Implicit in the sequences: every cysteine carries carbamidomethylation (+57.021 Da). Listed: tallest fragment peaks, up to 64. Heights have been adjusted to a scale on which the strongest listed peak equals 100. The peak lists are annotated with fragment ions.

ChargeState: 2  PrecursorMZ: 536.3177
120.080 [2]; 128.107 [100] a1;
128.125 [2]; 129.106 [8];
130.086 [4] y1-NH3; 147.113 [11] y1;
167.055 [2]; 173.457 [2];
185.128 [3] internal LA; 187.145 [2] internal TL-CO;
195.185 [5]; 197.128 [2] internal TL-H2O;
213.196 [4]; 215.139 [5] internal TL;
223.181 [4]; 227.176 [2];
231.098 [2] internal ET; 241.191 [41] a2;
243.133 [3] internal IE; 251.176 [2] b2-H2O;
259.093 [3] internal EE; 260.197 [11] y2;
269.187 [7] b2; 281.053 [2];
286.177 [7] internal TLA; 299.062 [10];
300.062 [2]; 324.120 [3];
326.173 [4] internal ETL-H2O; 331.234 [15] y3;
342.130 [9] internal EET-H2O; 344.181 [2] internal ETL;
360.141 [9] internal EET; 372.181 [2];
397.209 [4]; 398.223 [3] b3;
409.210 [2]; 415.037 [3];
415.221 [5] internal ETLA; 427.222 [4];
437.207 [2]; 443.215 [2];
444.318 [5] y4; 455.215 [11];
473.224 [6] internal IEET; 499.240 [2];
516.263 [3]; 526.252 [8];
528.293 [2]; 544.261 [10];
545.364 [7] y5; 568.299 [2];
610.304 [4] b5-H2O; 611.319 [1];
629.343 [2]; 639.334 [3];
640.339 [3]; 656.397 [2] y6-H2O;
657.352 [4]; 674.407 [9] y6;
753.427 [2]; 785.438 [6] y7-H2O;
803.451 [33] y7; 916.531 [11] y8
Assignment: (+42.01)-IIEETLALK
Certainty: strong, 90%
Calculated mass: 1070.6223 Da
Error: -1.4 ppm
Intensity explained: 74%
Bonds covered: 8 of 8
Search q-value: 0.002
Species: Mus musculus
Observed mass: 1070.621 Da

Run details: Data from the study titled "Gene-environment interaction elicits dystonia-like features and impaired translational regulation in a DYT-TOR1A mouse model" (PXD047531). Sample from Mus musculus. The study tests whether a peripheral nerve crush injury triggers dystonia-like movement in mice carrying the DYT-TOR1A knock-in mutation, compared with wild-type mice. Cortex, striatum and cerebellum from injured and naive animals were profiled by proteomics as part of a multi-omic analysis. Experimental condition: material: cerebral cortex; treatment: naive (no nerve injury); fraction: 5. Proteins were cut into peptides with trypsin. Instrument: Orbitrap Fusion (fragmentation by HCD).